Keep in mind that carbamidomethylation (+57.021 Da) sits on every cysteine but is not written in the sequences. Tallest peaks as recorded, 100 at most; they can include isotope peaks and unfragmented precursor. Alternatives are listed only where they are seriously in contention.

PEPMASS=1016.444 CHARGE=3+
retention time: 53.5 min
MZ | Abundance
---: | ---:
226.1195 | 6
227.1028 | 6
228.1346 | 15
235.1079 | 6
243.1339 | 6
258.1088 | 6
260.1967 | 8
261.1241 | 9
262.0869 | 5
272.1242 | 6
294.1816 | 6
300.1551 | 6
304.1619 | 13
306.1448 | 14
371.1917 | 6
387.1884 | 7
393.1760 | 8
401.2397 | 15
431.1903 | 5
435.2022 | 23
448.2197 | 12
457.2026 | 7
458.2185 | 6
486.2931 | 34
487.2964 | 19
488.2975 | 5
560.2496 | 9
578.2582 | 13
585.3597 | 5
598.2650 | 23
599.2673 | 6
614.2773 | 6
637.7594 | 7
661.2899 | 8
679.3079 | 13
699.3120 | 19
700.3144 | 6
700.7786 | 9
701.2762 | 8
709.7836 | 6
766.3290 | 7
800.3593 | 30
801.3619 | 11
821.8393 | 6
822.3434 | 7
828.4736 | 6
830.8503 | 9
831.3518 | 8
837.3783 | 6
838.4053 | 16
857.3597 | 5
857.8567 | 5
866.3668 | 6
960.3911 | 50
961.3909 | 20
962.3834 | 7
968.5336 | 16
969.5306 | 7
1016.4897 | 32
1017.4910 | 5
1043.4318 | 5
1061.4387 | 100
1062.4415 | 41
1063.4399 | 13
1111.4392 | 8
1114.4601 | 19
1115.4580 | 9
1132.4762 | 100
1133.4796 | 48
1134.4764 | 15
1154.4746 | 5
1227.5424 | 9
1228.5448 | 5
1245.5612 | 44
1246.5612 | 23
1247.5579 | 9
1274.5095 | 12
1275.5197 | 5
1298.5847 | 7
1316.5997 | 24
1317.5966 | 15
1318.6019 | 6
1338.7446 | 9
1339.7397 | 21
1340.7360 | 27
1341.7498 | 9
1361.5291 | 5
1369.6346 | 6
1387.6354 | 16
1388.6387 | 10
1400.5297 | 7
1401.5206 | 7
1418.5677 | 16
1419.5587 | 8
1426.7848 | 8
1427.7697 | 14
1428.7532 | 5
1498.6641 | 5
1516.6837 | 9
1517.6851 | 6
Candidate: SAFSGQTGTCNYSGLEAALATCTTYMER
Probability: 99%
Calculated monoisotopic mass: 3046.3107 Da
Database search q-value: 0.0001
Protein: SGNH/GDSL hydrolase family protein (MXAN_0133, Q1DG08)
Protein's organism: Myxococcus xanthus
Matched peaks:
FS internal: 235.1079
LE internal: 243.1339
TC internal: 262.0869
EAA internal: 272.1242
GLE internal: 300.1551
y2: 304.1619
b3: 306.1448
GLEA internal: 371.1917
SGLE internal: 387.1884
b4: 393.1760
y3: 435.2022
b6-H2O: 560.2496
b6: 578.2582
y4: 598.2650
y4 iso1: 599.2673
y10-H2O++: 614.2773
b7-H2O: 661.2899
b7: 679.3079
y5: 699.3120
y5 iso1: 700.3144
y6: 800.3593
y6 iso1: 801.3619
b9: 837.3783
y7: 960.3911
y7 iso1: 961.3909
y8-H2O: 1043.4318
y8: 1061.4387
y8 iso1: 1062.4415
y8 iso2: 1063.4399
b11: 1111.4392
y9-H2O: 1114.4601
y9-H2O iso1: 1115.4580
y9: 1132.4762
y9 iso1: 1133.4796
y9 iso2: 1134.4764
y10-H2O: 1227.5424
y10-H2O iso1: 1228.5448
y10: 1245.5612
y10 iso1: 1246.5612
y10 iso2: 1247.5579
b12: 1274.5095
b12 iso1: 1275.5197
y11-H2O: 1298.5847
y11: 1316.5997
y11 iso1: 1317.5966
y11 iso2: 1318.6019
b13: 1361.5291
y12-H2O: 1369.6346
y12: 1387.6354
y12 iso1: 1388.6387
b14: 1418.5677
y13-H2O: 1498.6641
y13: 1516.6837
y13 iso1: 1517.6851

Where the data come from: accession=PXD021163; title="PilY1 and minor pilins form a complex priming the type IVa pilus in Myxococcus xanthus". Sample organism: Myxococcus xanthus DK 1622. Recorded for this sample: strain: DK1622 derivative. The sample was digested using trypsin. Instrument: Q Exactive.